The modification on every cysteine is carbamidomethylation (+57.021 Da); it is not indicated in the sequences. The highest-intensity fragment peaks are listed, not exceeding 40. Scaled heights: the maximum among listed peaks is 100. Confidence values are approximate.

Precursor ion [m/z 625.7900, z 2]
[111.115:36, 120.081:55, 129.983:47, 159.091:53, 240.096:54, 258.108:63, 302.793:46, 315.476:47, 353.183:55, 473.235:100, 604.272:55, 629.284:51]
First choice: EQIFEMPTGGAA
Confidence in the match: 90%
Other possibilities: none
Backbone bonds with an ion: 3 of 11
Interpreted peaks: 473.24 y6 | 258.11 b2 | 353.18 b3-H2O | 604.27 y7 | 120.08 imm. F | 240.10 b2-H2O | 629.28 b5-H2O

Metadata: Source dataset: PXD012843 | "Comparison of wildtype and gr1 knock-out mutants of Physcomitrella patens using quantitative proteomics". Organism of origin: Physcomitrium patens. Experimental condition: material: protonema; treatment: low light; mixed genotypes: wild type background (plastid roGFP2 sensor line) and gr1 knockout. Protease used: trypsin. The peptide ions were fragmented by HCD; the mass spectrometer was Q Exactive.